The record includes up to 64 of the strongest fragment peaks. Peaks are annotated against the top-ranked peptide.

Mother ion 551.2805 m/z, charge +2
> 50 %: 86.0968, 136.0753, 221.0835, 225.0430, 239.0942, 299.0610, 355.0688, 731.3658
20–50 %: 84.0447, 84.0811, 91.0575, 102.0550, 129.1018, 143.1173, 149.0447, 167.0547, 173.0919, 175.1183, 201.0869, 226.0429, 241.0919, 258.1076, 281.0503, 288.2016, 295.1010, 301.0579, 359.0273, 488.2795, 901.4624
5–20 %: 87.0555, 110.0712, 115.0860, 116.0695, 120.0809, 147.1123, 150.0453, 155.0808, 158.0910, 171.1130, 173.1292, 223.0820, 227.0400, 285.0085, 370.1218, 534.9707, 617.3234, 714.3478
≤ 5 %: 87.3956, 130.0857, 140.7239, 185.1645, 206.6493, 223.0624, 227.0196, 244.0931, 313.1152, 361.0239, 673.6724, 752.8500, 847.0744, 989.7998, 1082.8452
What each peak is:
175.1183 → y1 +R
288.2016 → y2 +L
488.2795 → y4 +AE
617.3234 → y5 +E
731.3658 → y6 +N
901.4624 → y8 +GL
201.0869 → b2 +AE
258.1076 → b3 +G
158.0910 → y1-NH3
173.0919 → a2
84.0447 → E-H2O immonium
86.0968 → L/I immonium
87.0555 → N immonium
102.0550 → E immonium
Assignment: AEGLNEAELR (almost certain, 99%)
PTMs: none
Calculated mass: 1100.5462 Da
Protein match: Coenzyme F420-reducing hydrogenase, delta subunit (CDV28_102220, A0A521G4Y7)
Protein positions: 135-144
Stretches of unproven order: A1-E2, A7-E8

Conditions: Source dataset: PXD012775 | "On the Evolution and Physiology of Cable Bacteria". Derived from Candidatus Electronema. Conditions of this sample: material: freshwater sediment enrichment lysate. Proteins were subjected to digestion with trypsin. Spectra from Q Exactive. The peak lists were processed by MaxQuant, which moves fragments of known charge to their 1+ m/z.